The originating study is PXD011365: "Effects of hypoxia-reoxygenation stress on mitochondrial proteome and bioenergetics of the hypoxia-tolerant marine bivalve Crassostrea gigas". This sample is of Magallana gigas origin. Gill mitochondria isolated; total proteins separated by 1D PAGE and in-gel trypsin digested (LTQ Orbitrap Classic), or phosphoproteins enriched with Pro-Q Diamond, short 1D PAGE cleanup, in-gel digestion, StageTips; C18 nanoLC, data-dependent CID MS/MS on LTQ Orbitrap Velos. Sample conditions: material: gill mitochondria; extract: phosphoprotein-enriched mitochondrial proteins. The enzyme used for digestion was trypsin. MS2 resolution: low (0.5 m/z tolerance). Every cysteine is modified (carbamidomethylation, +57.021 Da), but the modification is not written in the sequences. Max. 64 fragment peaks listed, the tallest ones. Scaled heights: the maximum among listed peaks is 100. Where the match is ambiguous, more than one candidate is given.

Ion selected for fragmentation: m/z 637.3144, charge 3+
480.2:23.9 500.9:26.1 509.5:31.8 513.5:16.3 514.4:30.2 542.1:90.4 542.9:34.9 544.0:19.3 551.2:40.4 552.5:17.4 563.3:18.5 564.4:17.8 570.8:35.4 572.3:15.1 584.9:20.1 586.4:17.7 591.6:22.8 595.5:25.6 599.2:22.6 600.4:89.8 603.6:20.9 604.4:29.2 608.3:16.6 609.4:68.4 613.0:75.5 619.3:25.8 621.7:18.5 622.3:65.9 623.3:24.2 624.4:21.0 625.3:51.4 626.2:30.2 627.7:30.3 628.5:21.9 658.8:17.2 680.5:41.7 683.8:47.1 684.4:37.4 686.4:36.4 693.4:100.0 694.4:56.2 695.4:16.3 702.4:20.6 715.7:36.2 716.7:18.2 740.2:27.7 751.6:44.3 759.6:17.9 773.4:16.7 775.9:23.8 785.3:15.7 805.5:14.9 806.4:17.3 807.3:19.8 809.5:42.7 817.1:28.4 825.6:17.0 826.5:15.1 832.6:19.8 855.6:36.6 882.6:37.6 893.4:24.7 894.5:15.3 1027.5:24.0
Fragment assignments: 480.2 -> y4, 551.2 -> y5, 622.3 -> y6, 693.4 -> y7, 806.4 -> y8, 893.4 -> y9, 613.0 -> y12²⁺, 686.4 -> b5, 509.5 -> b8²⁺, 609.4 -> b10²⁺, 680.5 -> b12²⁺, 751.6 -> b14²⁺, 817.1 -> b15²⁺, 882.6 -> b16²⁺, 623.3 -> y6 isotope, 694.4 -> y7 isotope, 894.5 -> y9 isotope
Call: NKEWQPYASLAAAAMMK
ID confidence: 0.99
Calculated mass: 1908.9226 Da | Measured neutral mass: 1908.921 Da